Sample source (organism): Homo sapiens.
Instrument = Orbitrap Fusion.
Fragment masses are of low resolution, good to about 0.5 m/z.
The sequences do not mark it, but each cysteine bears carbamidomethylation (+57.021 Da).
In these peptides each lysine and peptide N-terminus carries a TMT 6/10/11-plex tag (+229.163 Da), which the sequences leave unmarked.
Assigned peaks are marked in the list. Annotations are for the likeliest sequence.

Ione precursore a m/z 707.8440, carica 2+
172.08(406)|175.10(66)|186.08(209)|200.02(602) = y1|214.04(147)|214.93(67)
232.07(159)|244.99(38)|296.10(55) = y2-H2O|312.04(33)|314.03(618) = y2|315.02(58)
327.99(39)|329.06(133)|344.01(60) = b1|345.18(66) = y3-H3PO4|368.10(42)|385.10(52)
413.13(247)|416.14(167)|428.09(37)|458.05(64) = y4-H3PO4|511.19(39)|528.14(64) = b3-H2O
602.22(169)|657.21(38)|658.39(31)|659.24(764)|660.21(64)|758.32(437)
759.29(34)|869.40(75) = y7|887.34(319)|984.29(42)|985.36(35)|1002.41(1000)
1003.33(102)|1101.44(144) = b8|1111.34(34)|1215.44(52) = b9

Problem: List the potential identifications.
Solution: NAMITVLENT(ph) (highly likely, 90%)

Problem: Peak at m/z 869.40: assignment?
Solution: The signal at m/z 869.40 is annotated y7: the last 7 residues (ITVLENT), charge 1+.